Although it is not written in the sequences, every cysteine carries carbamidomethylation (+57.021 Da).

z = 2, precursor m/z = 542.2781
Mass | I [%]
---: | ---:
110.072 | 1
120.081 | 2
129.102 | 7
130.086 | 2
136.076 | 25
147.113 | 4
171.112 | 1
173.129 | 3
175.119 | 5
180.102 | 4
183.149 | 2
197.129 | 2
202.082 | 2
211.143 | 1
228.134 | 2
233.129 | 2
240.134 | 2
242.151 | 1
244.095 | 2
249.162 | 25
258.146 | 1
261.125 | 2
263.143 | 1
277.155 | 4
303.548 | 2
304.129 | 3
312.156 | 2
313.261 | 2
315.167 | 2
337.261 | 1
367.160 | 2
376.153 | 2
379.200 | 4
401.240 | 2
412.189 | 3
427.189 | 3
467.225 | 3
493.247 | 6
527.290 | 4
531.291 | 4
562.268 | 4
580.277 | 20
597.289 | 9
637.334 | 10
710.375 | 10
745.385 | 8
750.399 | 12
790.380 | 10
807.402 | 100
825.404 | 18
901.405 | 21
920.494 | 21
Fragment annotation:
147.11  y_1
379.20  y_3
493.25  y_4
580.28  y_5
807.40  y_8
920.49  y_9
277.16  b_2
129.10  y_1-H2O
130.09  y_1-NH3
562.27  y_5-H2O
790.38  y_8-NH3
249.16  a_2
171.11  LG internal
202.08  SN internal
228.13  LGG internal
240.13  GIS-H2O internal
258.15  GIS internal
315.17  ISN internal
136.08  imm Y
Rank 1: YLGGISNMTK
ID confidence: confident, 99%
Modified residues: none
Calculated monoisotopic mass: 1082.5430 Da
Mass error: -1.3 ppm
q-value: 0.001
Measured neutral mass: 1082.542 Da
Stretches of unproven order: G3-I5, M8-T9
Further peaks fit a co-eluting peptide: IM[Oxidation]DISSFEK [z=2] - b_2 261.13, b_3 376.15, y_5 597.29, y_6 710.38, y_7 825.40

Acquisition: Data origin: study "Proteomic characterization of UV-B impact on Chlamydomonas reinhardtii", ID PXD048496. The specimen is from Chlamydomonas reinhardtii. Cells disrupted with glass beads; membrane-enriched pellet solubilized in SDS/Laemmli, stacked in NuPAGE gel, in-gel trypsin digestion; nanoLC-MS/MS on a C18 column with 120-min gradient, Q Exactive HF, label-free. Digestion: trypsin. MS instrument: Q Exactive HF.